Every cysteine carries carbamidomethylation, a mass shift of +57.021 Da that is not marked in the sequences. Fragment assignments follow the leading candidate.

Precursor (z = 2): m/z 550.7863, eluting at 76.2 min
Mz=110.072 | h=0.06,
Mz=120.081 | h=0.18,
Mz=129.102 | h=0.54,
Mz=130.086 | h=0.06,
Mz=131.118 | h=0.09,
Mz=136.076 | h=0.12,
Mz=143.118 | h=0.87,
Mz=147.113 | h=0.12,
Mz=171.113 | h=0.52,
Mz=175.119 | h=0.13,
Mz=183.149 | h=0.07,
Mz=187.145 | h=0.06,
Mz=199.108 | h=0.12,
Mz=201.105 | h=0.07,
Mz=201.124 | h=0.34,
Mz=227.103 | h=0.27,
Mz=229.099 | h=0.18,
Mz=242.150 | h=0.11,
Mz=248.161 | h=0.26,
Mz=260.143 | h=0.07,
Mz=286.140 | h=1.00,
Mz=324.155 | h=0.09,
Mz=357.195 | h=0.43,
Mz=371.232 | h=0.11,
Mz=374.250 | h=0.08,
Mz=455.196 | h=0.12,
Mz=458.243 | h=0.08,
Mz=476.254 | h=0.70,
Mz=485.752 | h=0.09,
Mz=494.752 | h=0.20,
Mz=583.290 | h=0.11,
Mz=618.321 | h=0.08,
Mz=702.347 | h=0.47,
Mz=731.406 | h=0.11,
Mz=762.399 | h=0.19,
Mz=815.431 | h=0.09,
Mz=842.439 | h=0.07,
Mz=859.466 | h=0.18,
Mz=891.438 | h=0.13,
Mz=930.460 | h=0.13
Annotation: 248.161 y(2); 476.254 y(4); 702.347 y(6); 815.431 y(7); 930.460 y(8); 171.113 b(2); 286.140 b(3); 458.243 y(4)-H2O; 143.118 a(2); 199.108 int PE-CO; 201.105 int PM-CO; 227.103 int PE; 229.099 int PM; 260.143 int MK; 324.155 int PEP; 357.195 int PMK; 455.196 int PEPM; 583.290 int PEPMK
Ranking: {"AVDIPEPMKT": "very strong"}
Formula: C48H81N11O16S | Calculated monoisotopic mass: 1099.5583 Da | Error: -0.3 ppm | Matched intensity: 64% | Bond coverage: 5 of 9 | Source protein: 26S proteasome complex subunit SEM1 (DPMN_056894, A0A9D4CVF1) | Stretches of unproven order: A1-V2, P5-E6, P7-M8, K9-T10

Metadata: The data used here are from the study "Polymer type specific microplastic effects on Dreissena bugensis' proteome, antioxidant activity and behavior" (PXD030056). In terms of species, the sample is from Dreissena rostriformis bugensis. Recorded for this sample: material: digestive gland. Enzymatic digestion was performed using trypsin. Spectra were acquired on Q Exactive HF-X.